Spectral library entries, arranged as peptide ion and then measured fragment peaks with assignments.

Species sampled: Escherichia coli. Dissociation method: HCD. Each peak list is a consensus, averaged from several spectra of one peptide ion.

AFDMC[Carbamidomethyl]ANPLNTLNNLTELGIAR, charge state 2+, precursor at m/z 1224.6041
```
175.119 / 209 y_1
183.149 / 57
191.118 / 66 a_2
219.113 / 64 b_2
232.075 / 77 int(C[Carbamidomethyl]A)
246.156 / 200 y_2
292.078 / 80 int(MC[Carbamidomethyl])
302.571 / 80
334.139 / 416 b_3
346.117 / 143 int(C[Carbamidomethyl]AN)
363.115 / 55 int(MC[Carbamidomethyl]A)
407.105 / 75 int(DMC[Carbamidomethyl])
416.261 / 322 y_4
465.180 / 55 b_4
474.198 / 84
478.142 / 61 int(DMC[Carbamidomethyl]A)
529.345 / 246 y_5
625.210 / 87 b_5
658.389 / 142 y_6
696.247 / 94 b_6
759.436 / 238 y_7
765.267 / 71
793.263 / 95 b_7-NH3
810.289 / 110 b_7
819.960 / 67 y_15^2
872.520 / 112 y_8
986.561 / 153 y_9
1100.605 / 322 y_10
1213.688 / 238 y_11
1216.087 / 95 precursor-NH3^2
1220.630 / 54
1314.736 / 297 y_12
1411.756 / 88 y_13-NH3
1428.779 / 327 y_13
1541.862 / 85 y_14
1620.908 / 55 y_15-H2O
1621.892 / 166 y_15-NH3
1638.917 / 999 y_15
1752.958 / 167 y_16
1823.996 / 98 y_17
```
Confidence in the match: high, 99%

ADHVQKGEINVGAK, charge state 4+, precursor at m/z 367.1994
```
110.072 / 454 H immonium
129.102 / 999 y_1-H2O
130.086 / 593 y_1-NH3
136.076 / 143
141.102 / 175
147.113 / 858 y_1
159.077 / 119 a_2
169.097 / 129
175.119 / 472
182.129 / 122
183.113 / 353
185.165 / 205
187.072 / 138 b_2
187.108 / 127
199.181 / 586
200.140 / 143 y_2-H2O
201.124 / 163 y_2-NH3
218.150 / 222 y_2
227.176 / 121
240.135 / 137
253.093 / 166
275.171 / 786 y_3
299.669 / 147
324.130 / 228 b_3
333.682 / 155
334.183 / 604
360.205 / 133
360.539 / 142
362.203 / 122
374.242 / 151 y_4
378.703 / 212
423.198 / 132 b_4
433.211 / 252 b_8^2
475.756 / 185
505.237 / 967
517.299 / 155
521.293 / 176
551.258 / 135 b_5
618.321 / 328
632.326 / 236
```
Confidence in the match: high, 99%